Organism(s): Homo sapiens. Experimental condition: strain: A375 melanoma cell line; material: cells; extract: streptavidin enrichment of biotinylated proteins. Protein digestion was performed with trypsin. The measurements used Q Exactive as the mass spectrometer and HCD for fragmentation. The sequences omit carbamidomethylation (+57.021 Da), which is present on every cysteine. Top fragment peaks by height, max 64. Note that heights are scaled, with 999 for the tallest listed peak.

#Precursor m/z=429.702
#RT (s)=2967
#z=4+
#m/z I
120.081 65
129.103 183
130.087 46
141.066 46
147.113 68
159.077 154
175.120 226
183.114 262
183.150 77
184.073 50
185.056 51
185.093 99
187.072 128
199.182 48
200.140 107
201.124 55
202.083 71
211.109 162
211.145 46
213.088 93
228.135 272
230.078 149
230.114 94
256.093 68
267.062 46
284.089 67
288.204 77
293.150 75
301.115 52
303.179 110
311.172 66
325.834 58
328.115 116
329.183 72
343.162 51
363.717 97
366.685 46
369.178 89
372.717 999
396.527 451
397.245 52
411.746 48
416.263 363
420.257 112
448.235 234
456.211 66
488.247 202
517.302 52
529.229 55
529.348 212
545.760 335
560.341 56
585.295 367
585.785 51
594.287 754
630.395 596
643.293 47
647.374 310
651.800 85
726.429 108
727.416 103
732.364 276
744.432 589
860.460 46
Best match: LNDADPDDKFHCLR (prob. 0.99)
Formula: C72H110N22O25S
Monoisotopic mass: 1714.7733 Da
Share of listed intensity explained: 41%
Protein: Serine/threonine-protein kinase PRP4 homolog (PRP4K, Q13523)
Residues: 739-752
Species: Homo sapiens
Neutral mass: 1714.779 Da
What each peak is:
ion	m/z
imm. F	120.081
y1	175.120
a2	200.140
b2-NH3	211.109
b2	228.135
y2	288.204
y4^2	293.150
internal-NDA	301.115
y7^3	325.834
internal-DPD	328.115
b3	343.162
y5^2	366.685
y9^3	396.527
y3	448.235
internal-PDDK	456.211
y7^2	488.247
b5	529.229
y8^2	545.760
y4	585.295
y9^2	594.287
y10-NH3^2	643.293
y10^2	651.800
y5	732.364
y6	860.460